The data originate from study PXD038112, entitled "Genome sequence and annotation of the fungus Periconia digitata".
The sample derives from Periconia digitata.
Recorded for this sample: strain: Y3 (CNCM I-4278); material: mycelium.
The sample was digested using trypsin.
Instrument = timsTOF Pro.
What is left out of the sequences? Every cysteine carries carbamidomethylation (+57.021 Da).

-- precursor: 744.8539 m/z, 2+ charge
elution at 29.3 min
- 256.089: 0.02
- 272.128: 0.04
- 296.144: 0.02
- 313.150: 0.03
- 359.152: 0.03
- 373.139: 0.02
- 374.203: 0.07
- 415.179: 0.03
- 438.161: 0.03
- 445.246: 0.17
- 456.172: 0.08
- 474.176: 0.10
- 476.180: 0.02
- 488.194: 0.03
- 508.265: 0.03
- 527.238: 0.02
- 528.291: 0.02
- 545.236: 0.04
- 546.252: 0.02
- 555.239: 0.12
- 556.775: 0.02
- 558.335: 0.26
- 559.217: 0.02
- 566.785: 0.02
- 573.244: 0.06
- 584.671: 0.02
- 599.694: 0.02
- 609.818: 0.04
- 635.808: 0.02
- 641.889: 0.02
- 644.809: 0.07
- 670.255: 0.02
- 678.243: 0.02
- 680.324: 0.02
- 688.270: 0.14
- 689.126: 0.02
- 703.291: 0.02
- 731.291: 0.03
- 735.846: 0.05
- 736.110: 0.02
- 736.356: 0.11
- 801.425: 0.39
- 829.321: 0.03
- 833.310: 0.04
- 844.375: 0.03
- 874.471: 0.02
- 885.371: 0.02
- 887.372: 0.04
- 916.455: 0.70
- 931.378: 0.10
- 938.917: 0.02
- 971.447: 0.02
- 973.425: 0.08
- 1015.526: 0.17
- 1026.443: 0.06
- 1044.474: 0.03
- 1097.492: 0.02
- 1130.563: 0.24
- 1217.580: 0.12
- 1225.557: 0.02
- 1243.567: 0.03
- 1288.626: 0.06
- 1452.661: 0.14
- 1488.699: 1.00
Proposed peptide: EAASDVDGWIAQAR
Reliability: 99%
Close rivals: none close
Modifications: none
Molecular formula: C63H97N19O23
Theoretical neutral mass: 1487.7005 Da
Precursor error: -4.8 ppm
Matched intensity: 80%
Taxon: Periconia digitata
Neutral mass: 1487.693 Da
Residues the ladder does not order: G8-W9, A11-Q12, A13-R14
Assigned peaks: {"b3": 272.128, "b4": 359.152, "y4": 445.246, "b5-H2O": 456.172, "b5": 474.176, "y9++": 508.265, "b6-H2O": 555.239, "y10-H2O++": 556.775, "y5": 558.335, "b6": 573.244, "y12-H2O++": 635.808, "y12++": 644.809, "b7-H2O": 670.255, "y13++": 680.324, "b7": 688.270, "parent-H2O++": 735.846, "parent-NH3++": 736.356, "y7": 801.425, "y8": 916.455, "b9": 931.378, "y9": 1015.526, "b10-H2O": 1026.443, "b10": 1044.474, "b11-H2O": 1097.492, "y10": 1130.563, "y11": 1217.580, "b12-H2O": 1225.557, "b12": 1243.567, "y12": 1288.626, "parent": 1488.699}